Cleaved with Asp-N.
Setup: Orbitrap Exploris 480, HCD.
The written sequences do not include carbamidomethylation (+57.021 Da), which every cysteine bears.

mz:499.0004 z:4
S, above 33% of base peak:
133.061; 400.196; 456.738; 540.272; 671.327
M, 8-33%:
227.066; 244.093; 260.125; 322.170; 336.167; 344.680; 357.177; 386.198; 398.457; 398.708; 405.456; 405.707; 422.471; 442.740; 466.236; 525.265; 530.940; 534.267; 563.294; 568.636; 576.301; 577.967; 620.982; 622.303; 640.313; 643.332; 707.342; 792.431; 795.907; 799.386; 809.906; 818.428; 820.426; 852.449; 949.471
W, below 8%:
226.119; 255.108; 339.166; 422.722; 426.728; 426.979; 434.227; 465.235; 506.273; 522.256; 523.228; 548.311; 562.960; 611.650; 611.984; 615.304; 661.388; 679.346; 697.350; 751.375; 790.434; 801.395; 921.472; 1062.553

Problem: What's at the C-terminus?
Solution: Asparagine, i.e. N.

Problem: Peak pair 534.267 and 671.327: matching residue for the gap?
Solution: Gap of 137.060 observed, consistent with residue mass 137.059 for histidine (H).

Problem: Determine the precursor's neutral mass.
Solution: The calculation (m/z − 1.00728) × 4 returns 1991.972 Da.

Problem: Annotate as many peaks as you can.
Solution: 133.061 = y1+ +N, 534.267 = b4+, 671.327 = b5+ +H, 336.167 = b5++, 799.386 = b6+ +Q, 400.196 = b6++, 456.738 = b7++ +L, 522.256 = b8++ +M, 697.350 = b11++ +GHR, 465.235 = b11+++, 809.906 = b13++ +PQ, 540.272 = b13+++, 577.967 = b14+++ +L, 620.982 = b15+++ +E, 244.093 = y2-H2O+, 357.177 = y3-H2O+, 255.108 = b2-NH3+, 801.395 = b13-NH3++, 506.273 = a4+, 643.332 = a5+, 226.119 = int(PQ)

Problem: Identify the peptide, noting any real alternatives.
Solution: DRVYHQLMGHRPQLEN - confident

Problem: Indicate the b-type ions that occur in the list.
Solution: b4, b5, b6, b7, b8, b11, b13, b14 and b15.

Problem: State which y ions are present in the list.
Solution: y1.

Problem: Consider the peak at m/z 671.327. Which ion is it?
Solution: m/z 671.327 is labelled b5+, which refers to the first 5 residues (DRVYH), charge 1+.

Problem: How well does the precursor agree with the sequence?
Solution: The deviation from the calculated m/z of 499.0010 is -1.2 ppm.